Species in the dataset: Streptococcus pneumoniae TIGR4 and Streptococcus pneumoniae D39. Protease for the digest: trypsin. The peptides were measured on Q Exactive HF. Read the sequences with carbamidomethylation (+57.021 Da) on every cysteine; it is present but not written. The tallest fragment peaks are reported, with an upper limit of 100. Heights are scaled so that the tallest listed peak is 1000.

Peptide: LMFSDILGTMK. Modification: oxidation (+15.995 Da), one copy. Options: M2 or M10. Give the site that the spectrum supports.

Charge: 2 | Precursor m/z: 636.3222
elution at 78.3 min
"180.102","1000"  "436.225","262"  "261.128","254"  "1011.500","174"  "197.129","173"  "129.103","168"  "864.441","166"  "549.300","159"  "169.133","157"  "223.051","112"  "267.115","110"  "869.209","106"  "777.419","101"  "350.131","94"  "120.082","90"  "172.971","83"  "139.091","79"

Supporting ion data: b2 at 261.128, y4 at 436.225 and y9 at 1011.500. Fit: M2, not M10. M2 is the modified position, so the peptide reads LM[+15.9949]FSDILGTMK.

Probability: 0.99
Peaks accounted for: immonium F at 120.082 | y1-18 at 129.103 | b2-64 at 197.129 | b2 at 261.128 | internal-FSD at 350.131 | y4 at 436.225 | y5 at 549.300 | y7 at 777.419 | y8 at 864.441 | y9 at 1011.500